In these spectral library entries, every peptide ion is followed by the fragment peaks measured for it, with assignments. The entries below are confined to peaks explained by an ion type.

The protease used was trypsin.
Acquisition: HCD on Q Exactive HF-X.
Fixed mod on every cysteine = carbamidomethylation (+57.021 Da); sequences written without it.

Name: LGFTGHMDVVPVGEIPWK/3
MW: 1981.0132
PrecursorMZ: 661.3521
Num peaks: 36
104.055 16 immonium M
110.073 11 immonium H
120.083 97 immonium F
129.104 21 y1-H2O
130.088 7 y1-NH3
143.120 7 a2
147.115 15 y1
159.094 8 immonium W
169.136 63 internal VP-CO
171.115 13 b2
187.074 5 internal GE
197.131 30 internal VP
207.116 21 y3-NH3 2+
211.147 6 internal IP
254.153 8 internal PVG
284.143 23 internal PW
300.159 7 internal GEI
333.196 9 y2
383.196 22 internal PVGE
412.238 7 y3-H2O
430.198 8 b8 2+
430.251 100 y3
463.266 93 y8 2+
496.285 18 internal PVGEI
543.335 17 y4
613.318 11 b6
729.402 66 y6
744.358 9 b7
828.473 27 y7
859.385 37 b8
925.525 93 y8
930.461 17 a9
940.445 6 b9-H2O
958.457 87 b9
1029.533 8 a10
1057.525 41 b10
ID confidence: very strong

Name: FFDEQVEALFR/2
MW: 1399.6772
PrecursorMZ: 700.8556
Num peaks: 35
101.073 4 immonium Q
120.083 100 immonium F
175.121 11 y1
217.084 3 internal DE-CO
240.101 3 internal EQ-H2O
245.079 11 internal DE
258.110 3 internal EQ
263.106 6 internal FD
267.152 74 a2
295.148 19 b2
300.160 3 internal VEA
305.165 2 y2-NH3
322.191 10 y2
373.140 7 internal DEQ
392.149 5 internal FDE
410.176 20 b3
422.742 2 y7-H2O 2+
435.278 7 y3
472.212 2 internal DEQV
506.315 18 y4
511.222 3 a4
520.213 4 internal FDEQ
521.209 2 b4-H2O
539.219 4 b4
635.359 36 y5
667.278 2 b5
734.428 33 y6
844.486 3 y7-H2O
845.465 5 y7-NH3
862.489 24 y7
973.523 5 y8-H2O
991.524 21 y8
1088.554 3 y9-H2O
1106.561 61 y9
1253.633 6 y10
ID confidence: very strong

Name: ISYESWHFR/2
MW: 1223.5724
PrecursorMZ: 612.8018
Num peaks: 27
102.057 19 immonium E
110.073 7 immonium H
120.083 59 immonium F
136.078 81 immonium Y
159.094 6 immonium W
173.131 100 a2
175.121 21 y1
183.115 15 b2-H2O
201.126 42 b2
223.111 25 internal SY-CO
251.106 13 internal SY
265.122 13 internal YE-CO
293.117 12 internal YE
322.191 22 y2
346.181 12 b3-H2O
366.687 5 y5 2+
380.150 10 internal SYE
422.201 5 y6-H2O 2+
431.210 7 y6 2+
459.253 25 y3
512.743 21 y7 2+
556.257 28 y8 2+
604.292 5 p-NH3 2+
645.335 19 y4
732.367 61 y5
861.412 44 y6
1111.510 53 y8
ID confidence: very strong

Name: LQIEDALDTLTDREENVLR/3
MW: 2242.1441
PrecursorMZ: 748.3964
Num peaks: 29
101.073 3 immonium Q
102.056 2 immonium E
157.136 2 internal AL-CO
175.121 8 y1
185.131 2 internal AL
187.146 6 internal TL-CO
197.132 5 internal TL-H2O
214.158 6 a2
215.142 6 internal TL
225.126 18 b2-NH3
242.153 67 b2
243.136 2 internal IE
300.160 2 internal DAL
458.260 6 y7 2+
501.323 2 y4
673.367 21 y11 2+
730.879 10 y12 2+
787.423 9 y13 2+
822.941 19 y14 2+
880.456 24 y15 2+
915.511 2 y7
935.972 6 y16-H2O 2+
944.979 45 y16 2+
992.522 2 y17-H2O 2+
993.016 3 y17-NH3 2+
1001.521 100 y17 2+
1057.040 11 y18-NH3 2+
1065.558 3 y18 2+
1114.564 2 y9-NH3
ID confidence: very strong